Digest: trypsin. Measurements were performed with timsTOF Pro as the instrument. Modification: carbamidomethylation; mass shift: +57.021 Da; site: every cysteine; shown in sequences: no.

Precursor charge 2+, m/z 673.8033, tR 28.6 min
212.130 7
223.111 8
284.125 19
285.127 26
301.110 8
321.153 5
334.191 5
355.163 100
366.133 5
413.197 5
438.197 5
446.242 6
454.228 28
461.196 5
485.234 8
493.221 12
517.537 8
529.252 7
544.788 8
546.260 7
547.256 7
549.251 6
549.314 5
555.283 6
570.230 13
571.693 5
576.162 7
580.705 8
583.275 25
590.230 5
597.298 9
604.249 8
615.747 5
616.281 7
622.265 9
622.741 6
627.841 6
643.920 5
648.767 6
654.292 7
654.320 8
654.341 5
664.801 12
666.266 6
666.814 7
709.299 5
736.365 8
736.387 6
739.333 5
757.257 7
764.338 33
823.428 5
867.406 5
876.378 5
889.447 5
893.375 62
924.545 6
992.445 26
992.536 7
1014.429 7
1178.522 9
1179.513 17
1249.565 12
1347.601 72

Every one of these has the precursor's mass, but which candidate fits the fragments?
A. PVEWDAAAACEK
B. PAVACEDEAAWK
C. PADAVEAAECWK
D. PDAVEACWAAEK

PADAVEAAECWK, choice C. Compare the matched b and y ions: 1 for A, 3 for B, 13 for C and 4 for D.

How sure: firm, 99%
Explained peaks:
| m/z | ion |
|---|---|
| 493.221 | y3 |
| 622.265 | y4 |
| 764.338 | y6 |
| 893.375 | y7 |
| 992.445 | y8 |
| 1178.522 | y10 |
| 1249.565 | y11 |
| 284.125 | b3 |
| 355.163 | b4 |
| 454.228 | b5 |
| 583.275 | b6 |
| 654.320 | b7 |
| 1014.429 | b10 |
| 604.249 | y4-H2O |
| 438.197 | y7-H2O^2+ |
| 616.281 | y11-H2O^2+ |
| 555.283 | a6 |
| 664.801 | prec-H2O^2+ |